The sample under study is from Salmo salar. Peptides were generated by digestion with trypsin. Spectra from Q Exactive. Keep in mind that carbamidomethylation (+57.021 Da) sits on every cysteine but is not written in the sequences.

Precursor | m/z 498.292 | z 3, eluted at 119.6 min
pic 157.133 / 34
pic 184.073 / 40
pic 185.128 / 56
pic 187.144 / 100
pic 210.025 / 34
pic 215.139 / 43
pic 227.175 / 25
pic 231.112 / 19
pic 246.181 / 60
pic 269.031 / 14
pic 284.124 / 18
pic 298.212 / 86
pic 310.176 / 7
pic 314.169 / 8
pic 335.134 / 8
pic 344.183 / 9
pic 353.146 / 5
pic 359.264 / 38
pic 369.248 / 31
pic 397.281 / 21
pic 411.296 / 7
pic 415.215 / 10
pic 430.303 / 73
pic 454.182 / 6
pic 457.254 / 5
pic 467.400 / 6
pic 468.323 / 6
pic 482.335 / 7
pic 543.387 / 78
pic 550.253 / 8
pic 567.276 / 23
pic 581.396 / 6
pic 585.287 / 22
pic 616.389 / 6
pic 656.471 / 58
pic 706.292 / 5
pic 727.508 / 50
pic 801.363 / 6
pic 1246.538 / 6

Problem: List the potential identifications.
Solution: TLEATSYALLALVK
Confidence in the match: high

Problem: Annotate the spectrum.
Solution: 246.181 (y2) | 359.264 (y3) | 430.303 (y4) | 543.387 (y5) | 656.471 (y6) | 727.508 (y7) | 215.139 (b2) | 344.183 (b3) | 415.215 (b4) | 585.287 (b6-H2O) | 187.144 (a2) | 157.133 (int(AL-CO)) | 185.128 (int(AL)) | 227.175 (int(LL)) | 298.212 (int(ALL)) | 314.169 (int(LEA)) | 369.248 (int(ALLA)) | 397.281 (int(LALV)) | 411.296 (int(LLAL))

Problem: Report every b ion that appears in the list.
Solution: b2, b3 and b4.

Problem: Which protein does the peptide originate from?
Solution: Complement C3 (LOC106595495, A0A1S3QRL5), residues 1228 to 1241; the same sequence is also encoded elsewhere (other genes: 3).